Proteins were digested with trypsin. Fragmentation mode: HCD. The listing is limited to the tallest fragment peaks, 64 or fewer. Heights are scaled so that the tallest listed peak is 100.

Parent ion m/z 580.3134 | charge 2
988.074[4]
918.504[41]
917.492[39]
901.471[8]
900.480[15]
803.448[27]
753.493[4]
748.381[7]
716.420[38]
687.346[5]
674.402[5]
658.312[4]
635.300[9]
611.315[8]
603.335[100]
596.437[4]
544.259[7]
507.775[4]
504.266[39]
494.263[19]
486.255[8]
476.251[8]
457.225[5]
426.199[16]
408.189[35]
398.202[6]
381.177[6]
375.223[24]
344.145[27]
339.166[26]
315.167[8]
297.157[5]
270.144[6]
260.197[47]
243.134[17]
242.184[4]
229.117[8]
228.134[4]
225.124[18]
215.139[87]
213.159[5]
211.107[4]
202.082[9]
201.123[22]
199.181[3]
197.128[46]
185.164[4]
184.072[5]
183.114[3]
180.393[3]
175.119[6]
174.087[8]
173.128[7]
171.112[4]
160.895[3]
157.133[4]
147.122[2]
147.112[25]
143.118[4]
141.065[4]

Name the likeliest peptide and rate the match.
* ELNSIVEDLK - 0.99

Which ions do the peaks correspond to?
147.112 [y1 +K]; 260.197 [y2 +L]; 375.223 [y3 +D]; 504.266 [y4 +E]; 603.335 [y5 +V]; 716.420 [y6 +I]; 803.448 [y7 +S]; 917.492 [y8 +N]; 243.134 [b2 +EL]; 242.184 [y2-H2O]; 486.255 [y4-H2O]; 225.124 [b2-H2O]; 339.166 [b3-H2O]; 426.199 [b4-H2O]; 215.139 [a2]; 173.128 [SI-CO internal]; 174.087 [NS-CO internal]; 183.114 [SI-H2O internal]; 184.072 [NS-H2O internal]; 185.164 [IV-CO internal]; 201.123 [SI internal]; 202.082 [NS internal]; 211.107 [VE-H2O internal]; 213.159 [IV internal]; 228.134 [LN internal]; 229.117 [VE internal]; 297.157 [LNS-H2O internal]; 315.167 [LNS internal]; 344.145 [VED internal]; 457.225 [IVED internal]

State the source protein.
Polyribonucleotide nucleotidyltransferase (pnp, Q6MMS2, Bdellovibrio bacteriovorus), residues 295 to 304.

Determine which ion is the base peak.
The ion y5 accounts for m/z 603.335: the last 5 residues (VEDLK), charge 1+.

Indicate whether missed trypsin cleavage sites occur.
Missed cleavages: none.

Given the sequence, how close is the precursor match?
Error -0.8 ppm vs. calculated m/z 580.3139.